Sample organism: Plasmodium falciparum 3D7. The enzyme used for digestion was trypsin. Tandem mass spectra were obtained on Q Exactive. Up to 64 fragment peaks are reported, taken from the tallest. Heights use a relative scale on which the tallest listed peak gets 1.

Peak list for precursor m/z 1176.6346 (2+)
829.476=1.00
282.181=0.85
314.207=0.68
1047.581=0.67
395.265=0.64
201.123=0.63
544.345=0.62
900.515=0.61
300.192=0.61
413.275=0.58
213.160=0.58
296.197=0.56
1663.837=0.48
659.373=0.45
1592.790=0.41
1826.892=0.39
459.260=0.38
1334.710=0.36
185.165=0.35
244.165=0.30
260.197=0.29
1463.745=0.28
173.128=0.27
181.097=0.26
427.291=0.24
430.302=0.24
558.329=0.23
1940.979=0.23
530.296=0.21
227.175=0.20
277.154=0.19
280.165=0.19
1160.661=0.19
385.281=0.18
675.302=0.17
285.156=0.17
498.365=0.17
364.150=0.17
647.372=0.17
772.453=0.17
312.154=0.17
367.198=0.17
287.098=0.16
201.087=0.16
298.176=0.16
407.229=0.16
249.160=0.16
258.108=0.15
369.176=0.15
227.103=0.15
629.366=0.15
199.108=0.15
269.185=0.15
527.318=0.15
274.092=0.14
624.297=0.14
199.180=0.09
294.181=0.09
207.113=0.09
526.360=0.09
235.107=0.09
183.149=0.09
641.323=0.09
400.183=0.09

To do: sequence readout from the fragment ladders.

The 2+ precursor at m/z 1176.6346 corresponds to a neutral mass of 2351.255 Da.

Start at 19.018 (water plus a proton) and follow the y series from the C-terminus:
y2 260.197: +241.179 = a gap that could be K + L/I
y4 430.302: +170.105 = a gap that could be A + V, or G + L/I
y5 544.345: +114.043 = N
y6 659.373: +115.028 = D
y7 772.453: +113.080 = L/I
y8 829.476: +57.023 = G
y9 900.515: +71.039 = A
y10 1047.581: +147.066 = F
y11 1160.661: +113.080 = L/I
y? 1334.710: +174.049 = tentatively S + S
y? 1463.745: +129.035 = E
y? 1592.790: +129.045 = E
y? 1663.837: +71.047 = A
y? 1826.892: +163.055 = Y
Last y -> MH+ (whole peptide): 525.37 = an unassigned stretch

The b ladder begins at 1.007 (a proton) and is read from the N-terminus:
b2 213.160: +212.153 = a gap that could be L/I + V
b3 300.192: +87.032 = S
b4 413.275: +113.083 = L/I
b5 526.360: +113.085 = L/I

From these steps alone: [212.153 Da]SLLYAEE[174.049 Da]LFAGLDN[170.105 Da][241.179 Da]. Mass does not tell L from I, so L stands for either.

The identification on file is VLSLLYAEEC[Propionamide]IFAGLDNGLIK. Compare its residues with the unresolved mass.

212.153: VL, 212.152 by calculation
174.049: C[Propionamide], 174.046 by calculation
170.105: GL, 170.106 by calculation
241.179: IK, 241.179 by calculation
Its calculated mass is 2351.245 Da, and the precursor gives 2351.255.

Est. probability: 90%
Assignments:
m/z 173.128: int(LS-CO)
m/z 185.165: a2
m/z 199.180: int(LL-CO)
m/z 201.087: int(AE)
m/z 201.123: int(LS)
m/z 207.113: int(YA-CO)
m/z 213.160: b2
m/z 227.175: int(LL)
m/z 235.107: int(YA)
m/z 249.160: int(LY-CO)
m/z 260.197: y2
m/z 277.154: int(LY)
m/z 282.181: b3-H2O
m/z 285.156: int(NGL)
m/z 287.098: int(DNG)
m/z 296.197: int(LSL-H2O)
m/z 300.192: b3
m/z 314.207: int(LSL)
m/z 364.150: int(YAE)
m/z 385.281: a4
m/z 395.265: b4-H2O
m/z 400.183: int(GLDN)
m/z 413.275: b4
m/z 427.291: int(LSLL)
m/z 430.302: y4
m/z 498.365: a5
m/z 526.360: b5
m/z 527.318: y5-NH3
m/z 544.345: y5
m/z 659.373: y6
m/z 772.453: y7
m/z 829.476: y8
m/z 900.515: y9
m/z 1047.581: y10
m/z 1160.661: y11
m/z 1334.710: y12
m/z 1463.745: y13
m/z 1592.790: y14
m/z 1663.837: y15
m/z 1826.892: y16